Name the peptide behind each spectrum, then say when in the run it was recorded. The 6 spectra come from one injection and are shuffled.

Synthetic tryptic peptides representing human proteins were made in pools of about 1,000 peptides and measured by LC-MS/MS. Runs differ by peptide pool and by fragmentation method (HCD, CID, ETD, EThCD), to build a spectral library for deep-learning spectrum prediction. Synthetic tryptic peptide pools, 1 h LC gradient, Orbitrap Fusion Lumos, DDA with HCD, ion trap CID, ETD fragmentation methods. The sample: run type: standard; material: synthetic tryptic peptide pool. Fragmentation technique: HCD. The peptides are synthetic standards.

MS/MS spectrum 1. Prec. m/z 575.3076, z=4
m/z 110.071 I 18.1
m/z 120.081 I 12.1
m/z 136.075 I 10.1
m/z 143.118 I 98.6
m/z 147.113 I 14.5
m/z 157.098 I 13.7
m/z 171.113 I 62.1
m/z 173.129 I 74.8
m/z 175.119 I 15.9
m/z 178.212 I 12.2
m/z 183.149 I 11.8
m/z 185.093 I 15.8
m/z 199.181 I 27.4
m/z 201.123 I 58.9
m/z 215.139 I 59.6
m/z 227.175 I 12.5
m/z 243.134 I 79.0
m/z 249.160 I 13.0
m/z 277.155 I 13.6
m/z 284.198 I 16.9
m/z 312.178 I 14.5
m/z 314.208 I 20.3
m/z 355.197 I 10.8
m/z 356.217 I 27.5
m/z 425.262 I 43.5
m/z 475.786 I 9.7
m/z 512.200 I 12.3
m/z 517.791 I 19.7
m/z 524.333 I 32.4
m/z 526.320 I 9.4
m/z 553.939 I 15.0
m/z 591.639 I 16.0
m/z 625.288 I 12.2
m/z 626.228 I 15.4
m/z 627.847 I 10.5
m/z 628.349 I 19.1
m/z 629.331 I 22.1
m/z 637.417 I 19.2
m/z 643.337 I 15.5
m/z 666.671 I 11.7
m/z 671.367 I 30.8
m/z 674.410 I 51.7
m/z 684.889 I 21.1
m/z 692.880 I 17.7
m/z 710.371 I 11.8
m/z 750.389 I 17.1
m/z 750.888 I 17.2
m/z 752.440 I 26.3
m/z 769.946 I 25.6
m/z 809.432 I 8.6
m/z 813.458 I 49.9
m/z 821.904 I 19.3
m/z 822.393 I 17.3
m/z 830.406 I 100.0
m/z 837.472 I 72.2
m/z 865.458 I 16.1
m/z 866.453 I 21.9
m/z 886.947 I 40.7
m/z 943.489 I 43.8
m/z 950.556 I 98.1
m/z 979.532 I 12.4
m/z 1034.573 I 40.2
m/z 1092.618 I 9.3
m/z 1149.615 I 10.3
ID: AVLELIC[+57.0215]DVHNPGQDLVIHR
Match probability: 99%
Annotation: y1 at 175.119, y2 at 312.178, y3 at 425.262, y4 at 524.333, y5 at 637.417, y6 at 752.440, y9 at 1034.573, y9(2+) at 517.791, y11(2+) at 643.337, y12(2+) at 692.880, y13(2+) at 750.389, y14(2+) at 830.406, y14(3+) at 553.939, y15(2+) at 886.947, y15(3+) at 591.639, y16(2+) at 943.489, y16(3+) at 629.331, b2 at 171.113, b3 at 284.198, b5 at 526.320, b15-18(2+) at 822.393, a2 at 143.118, p(2+) at 1149.615, LI-28 internal at 199.181, LE-28 internal at 215.139, LI internal at 227.175, LE internal at 243.134, LEL internal at 356.217, C[+57.0215]DVH internal at 512.200, imm(H) at 110.071, y13(2+) isotope at 750.888
Recorded at 43.1 min

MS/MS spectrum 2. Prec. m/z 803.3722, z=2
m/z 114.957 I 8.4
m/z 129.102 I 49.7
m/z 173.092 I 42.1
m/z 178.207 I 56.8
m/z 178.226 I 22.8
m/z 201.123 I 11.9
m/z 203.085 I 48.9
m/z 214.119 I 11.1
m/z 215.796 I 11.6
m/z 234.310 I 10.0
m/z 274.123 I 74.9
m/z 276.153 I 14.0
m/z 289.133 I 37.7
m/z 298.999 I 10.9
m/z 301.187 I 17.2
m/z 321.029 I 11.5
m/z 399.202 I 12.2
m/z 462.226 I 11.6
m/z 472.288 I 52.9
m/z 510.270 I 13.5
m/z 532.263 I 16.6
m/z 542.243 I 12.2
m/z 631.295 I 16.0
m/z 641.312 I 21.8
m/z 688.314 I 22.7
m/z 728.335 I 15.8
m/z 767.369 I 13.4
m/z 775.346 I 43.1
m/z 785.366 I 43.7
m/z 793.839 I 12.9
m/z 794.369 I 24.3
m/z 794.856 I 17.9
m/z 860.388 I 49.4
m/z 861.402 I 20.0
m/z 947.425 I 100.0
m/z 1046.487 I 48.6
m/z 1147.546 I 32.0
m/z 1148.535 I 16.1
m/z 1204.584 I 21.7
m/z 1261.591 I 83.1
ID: MAAAGGTVSGPSSAC[+57.0215]KPG
Match probability: 99%
Annotation: y2 at 173.092, y3 at 301.187, y5 at 532.263, y9 at 860.388, y10 at 947.425, y11 at 1046.487, y12 at 1147.546, y13 at 1204.584, y14 at 1261.591, y14(2+) at 631.295, b2 at 203.085, b3 at 274.123, y7-18 at 688.314, b7-18 at 542.243, b8-18 at 641.312, b9-18 at 728.335, b10-18 at 785.366, p-18(2+) at 794.369, p-17(2+) at 794.856, TV internal at 201.123, AAA internal at 214.119, C[+57.0215]K internal at 289.133, y9 isotope at 861.402, y12 isotope at 1148.535
Recorded at 19.9 min

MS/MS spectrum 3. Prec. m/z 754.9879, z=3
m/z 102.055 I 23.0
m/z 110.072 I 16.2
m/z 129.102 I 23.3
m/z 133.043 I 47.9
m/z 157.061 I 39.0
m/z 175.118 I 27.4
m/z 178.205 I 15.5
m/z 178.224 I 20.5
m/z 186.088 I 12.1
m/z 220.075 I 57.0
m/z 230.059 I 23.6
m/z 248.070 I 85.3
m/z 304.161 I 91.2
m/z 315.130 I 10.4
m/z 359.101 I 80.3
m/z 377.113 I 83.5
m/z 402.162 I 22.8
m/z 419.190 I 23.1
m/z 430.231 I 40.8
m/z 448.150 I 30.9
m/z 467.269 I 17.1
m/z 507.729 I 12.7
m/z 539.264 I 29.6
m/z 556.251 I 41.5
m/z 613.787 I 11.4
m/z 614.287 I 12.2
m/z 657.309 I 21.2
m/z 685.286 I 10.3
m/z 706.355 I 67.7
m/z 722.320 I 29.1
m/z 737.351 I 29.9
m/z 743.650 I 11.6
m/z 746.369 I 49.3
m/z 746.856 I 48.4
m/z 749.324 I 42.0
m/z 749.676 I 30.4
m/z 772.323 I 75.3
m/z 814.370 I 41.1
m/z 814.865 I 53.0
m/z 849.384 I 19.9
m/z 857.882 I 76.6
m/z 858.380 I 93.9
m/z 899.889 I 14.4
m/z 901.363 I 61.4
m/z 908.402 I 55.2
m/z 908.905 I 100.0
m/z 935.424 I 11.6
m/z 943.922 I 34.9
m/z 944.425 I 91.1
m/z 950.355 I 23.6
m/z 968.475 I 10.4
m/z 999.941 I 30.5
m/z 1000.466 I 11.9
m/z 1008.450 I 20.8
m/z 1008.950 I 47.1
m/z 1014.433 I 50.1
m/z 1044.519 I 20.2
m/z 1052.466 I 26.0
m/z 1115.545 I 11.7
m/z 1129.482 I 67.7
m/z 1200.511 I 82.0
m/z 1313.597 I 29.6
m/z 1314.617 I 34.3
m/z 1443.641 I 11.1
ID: C[+57.0215]SEATSGQELADLESEHDER
Match probability: 99%
Annotation: y1 at 175.118, y2 at 304.161, y3 at 419.190, y4 at 556.251, y5 at 685.286, y6 at 772.323, y7 at 901.363, y8(2+) at 507.729, y9 at 1129.482, y10 at 1200.511, y11 at 1313.597, y11(2+) at 657.309, y14(2+) at 814.370, y15(2+) at 857.882, y16(2+) at 908.402, y17(2+) at 943.922, y18(2+) at 1008.450, b2 at 248.070, b3 at 377.113, b4 at 448.150, b9 at 950.355, y3-17 at 402.162, y16-17(2+) at 899.889, y18-17(2+) at 999.941, b2-18 at 230.059, b3-18 at 359.101, a1 at 133.043, a2 at 220.075, GQ internal at 186.088, GQE internal at 315.130, imm(E) at 102.055, imm(H) at 110.072, y14(2+) isotope at 814.865, y15(2+) isotope at 858.380, y16(2+) isotope at 908.905, y18(2+) isotope at 1008.950, y11 isotope at 1314.617
Recorded at 29.8 min

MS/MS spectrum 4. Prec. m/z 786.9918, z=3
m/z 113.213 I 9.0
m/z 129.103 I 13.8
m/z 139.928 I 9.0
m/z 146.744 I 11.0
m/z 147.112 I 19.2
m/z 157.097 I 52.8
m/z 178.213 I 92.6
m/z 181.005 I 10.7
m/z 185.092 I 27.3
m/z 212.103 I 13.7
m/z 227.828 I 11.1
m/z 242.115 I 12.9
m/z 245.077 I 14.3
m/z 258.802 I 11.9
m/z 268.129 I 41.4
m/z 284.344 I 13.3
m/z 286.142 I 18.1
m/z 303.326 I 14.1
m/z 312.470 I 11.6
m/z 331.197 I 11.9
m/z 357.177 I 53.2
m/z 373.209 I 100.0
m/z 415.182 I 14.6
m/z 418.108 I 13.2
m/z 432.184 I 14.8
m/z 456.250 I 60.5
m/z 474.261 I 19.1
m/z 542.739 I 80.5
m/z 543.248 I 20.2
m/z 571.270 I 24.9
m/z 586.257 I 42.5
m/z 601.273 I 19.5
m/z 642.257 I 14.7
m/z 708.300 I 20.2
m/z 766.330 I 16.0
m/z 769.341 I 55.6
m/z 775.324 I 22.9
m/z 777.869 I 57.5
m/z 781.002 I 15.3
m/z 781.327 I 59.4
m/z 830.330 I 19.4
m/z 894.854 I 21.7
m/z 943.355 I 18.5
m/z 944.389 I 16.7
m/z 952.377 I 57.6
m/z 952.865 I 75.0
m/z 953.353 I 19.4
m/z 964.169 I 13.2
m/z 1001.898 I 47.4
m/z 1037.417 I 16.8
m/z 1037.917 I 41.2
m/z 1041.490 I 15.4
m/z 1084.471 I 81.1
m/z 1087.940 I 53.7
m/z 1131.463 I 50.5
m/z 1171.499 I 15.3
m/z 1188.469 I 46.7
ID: PSTAVDEEDEDSPSEC[+57.0215]HTPEK
Match probability: 99%
Annotation: y1 at 147.112, y3 at 373.209, y4 at 474.261, y9 at 1084.471, y9(2+) at 542.739, y10 at 1171.499, y10(2+) at 586.257, y12(2+) at 708.300, y14(2+) at 830.330, y15(2+) at 894.854, y16(2+) at 952.377, y17(2+) at 1001.898, y18(2+) at 1037.417, y19(2+) at 1087.940, y20(2+) at 1131.463, b2 at 185.092, b3 at 286.142, b4 at 357.177, b5 at 456.250, b6 at 571.270, b9 at 944.389, b11 at 1188.469, b17(2+) at 943.355, y1-18 at 129.103, b3-18 at 268.129, a2 at 157.097, p-18(3+) at 781.002, p-17(3+) at 781.327, DE internal at 245.077, AVDE internal at 415.182, y9(2+) isotope at 543.248, y16(2+) isotope at 952.865, y16(2+) 2nd isotope at 953.353, y18(2+) isotope at 1037.917
Recorded at 19.0 min

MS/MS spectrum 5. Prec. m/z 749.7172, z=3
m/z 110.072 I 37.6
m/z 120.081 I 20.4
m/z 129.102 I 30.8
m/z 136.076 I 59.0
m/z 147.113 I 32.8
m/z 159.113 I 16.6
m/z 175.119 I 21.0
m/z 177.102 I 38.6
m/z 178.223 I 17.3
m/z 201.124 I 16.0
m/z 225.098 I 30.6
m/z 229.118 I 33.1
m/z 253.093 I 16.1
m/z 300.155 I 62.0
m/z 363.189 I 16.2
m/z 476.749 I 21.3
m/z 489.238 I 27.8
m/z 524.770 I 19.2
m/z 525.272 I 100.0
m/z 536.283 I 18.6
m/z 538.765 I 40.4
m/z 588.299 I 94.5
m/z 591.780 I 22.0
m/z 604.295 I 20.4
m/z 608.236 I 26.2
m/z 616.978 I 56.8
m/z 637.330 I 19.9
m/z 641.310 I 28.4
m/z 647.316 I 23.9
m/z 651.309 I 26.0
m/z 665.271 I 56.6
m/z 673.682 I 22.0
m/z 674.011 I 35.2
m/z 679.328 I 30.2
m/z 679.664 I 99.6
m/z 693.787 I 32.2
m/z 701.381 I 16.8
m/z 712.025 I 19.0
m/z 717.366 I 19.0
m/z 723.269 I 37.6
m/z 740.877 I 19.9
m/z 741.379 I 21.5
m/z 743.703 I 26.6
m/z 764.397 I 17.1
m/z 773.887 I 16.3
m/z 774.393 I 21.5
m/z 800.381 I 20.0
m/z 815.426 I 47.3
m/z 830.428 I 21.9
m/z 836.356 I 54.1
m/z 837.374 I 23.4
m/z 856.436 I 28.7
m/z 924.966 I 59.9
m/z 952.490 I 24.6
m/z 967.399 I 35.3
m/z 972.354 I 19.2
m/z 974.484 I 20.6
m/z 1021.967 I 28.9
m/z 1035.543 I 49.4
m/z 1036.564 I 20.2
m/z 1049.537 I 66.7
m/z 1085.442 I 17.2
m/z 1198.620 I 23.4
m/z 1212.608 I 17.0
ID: LDAVHDITVAYPHNIPQSEK
Match probability: 99%
Annotation: y1 at 147.113, y3 at 363.189, y5 at 588.299, y6 at 701.381, y7 at 815.426, y8 at 952.490, y8(2+) at 476.749, y9 at 1049.537, y9(2+) at 525.272, y10 at 1212.608, y15(2+) at 856.436, y16(2+) at 924.966, y18(3+) at 673.682, y19(3+) at 712.025, b2 at 229.118, b3 at 300.155, b5 at 536.283, b6 at 651.309, b7 at 764.397, b10 at 1035.543, b11 at 1198.620, b14(2+) at 773.887, b15(2+) at 830.428, y1-18 at 129.102, a2 at 201.124, HD-28 internal at 225.098, HD internal at 253.093, imm(H) at 110.072, imm(Y) at 136.076, y18(3+) isotope at 674.011, b14(2+) isotope at 774.393, b10 isotope at 1036.564
Recorded at 33.8 min

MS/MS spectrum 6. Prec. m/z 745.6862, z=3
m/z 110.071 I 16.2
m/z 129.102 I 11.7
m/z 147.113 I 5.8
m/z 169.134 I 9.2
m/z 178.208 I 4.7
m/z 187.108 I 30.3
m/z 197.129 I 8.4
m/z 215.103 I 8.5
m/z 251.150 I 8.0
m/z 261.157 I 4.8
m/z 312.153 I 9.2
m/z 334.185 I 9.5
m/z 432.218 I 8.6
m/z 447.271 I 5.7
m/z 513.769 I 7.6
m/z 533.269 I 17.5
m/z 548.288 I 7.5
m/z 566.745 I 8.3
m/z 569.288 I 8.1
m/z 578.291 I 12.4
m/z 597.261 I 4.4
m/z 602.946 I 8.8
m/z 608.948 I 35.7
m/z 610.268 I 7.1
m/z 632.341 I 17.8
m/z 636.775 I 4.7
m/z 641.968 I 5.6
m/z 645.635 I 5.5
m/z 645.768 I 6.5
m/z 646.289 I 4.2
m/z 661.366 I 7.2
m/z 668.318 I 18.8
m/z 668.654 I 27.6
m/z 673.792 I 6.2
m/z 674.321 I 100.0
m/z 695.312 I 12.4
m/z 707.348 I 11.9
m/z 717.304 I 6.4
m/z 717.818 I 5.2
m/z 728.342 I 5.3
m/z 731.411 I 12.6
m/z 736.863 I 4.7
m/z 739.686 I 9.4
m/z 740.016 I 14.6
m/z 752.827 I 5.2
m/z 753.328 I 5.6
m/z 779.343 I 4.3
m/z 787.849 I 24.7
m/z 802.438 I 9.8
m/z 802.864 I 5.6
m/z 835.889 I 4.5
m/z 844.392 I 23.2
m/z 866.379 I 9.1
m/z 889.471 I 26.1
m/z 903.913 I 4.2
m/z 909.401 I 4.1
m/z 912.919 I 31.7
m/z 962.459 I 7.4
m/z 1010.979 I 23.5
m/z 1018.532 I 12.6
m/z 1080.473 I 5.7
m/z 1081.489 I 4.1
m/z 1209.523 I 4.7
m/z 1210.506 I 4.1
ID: DVPVHLSC[+57.0215]GDEHSAVVTGNNK
Match probability: 99%
Annotation: y1 at 147.113, y2 at 261.157, y4 at 432.218, y5 at 533.269, y6 at 632.341, y7 at 731.411, y8 at 802.438, y9 at 889.471, y10(2+) at 513.769, y11(2+) at 578.291, y15(2+) at 787.849, y16(2+) at 844.392, y17(2+) at 912.919, y18(2+) at 962.459, y18(3+) at 641.968, y19(2+) at 1010.979, y19(3+) at 674.321, y20(3+) at 707.348, b2 at 215.103, b3 at 312.153, b5 at 548.288, b6 at 661.366, b10 at 1080.473, b11 at 1209.523, b12(2+) at 673.792, b13(2+) at 717.304, b14(2+) at 752.827, y1-18 at 129.102, y11-18(2+) at 569.288, y15-17(2+) at 779.343, y16-17(2+) at 835.889, y17-18(2+) at 903.913, a2 at 187.108, p-18(3+) at 739.686, p-17(3+) at 740.016, VP-28 internal at 169.134, VP internal at 197.129, HL internal at 251.150, PVH internal at 334.185, PVHL internal at 447.271, imm(H) at 110.071, b13(2+) isotope at 717.818, b14(2+) isotope at 753.328, b10 isotope at 1081.489, b11 isotope at 1210.506
Recorded at 26.7 min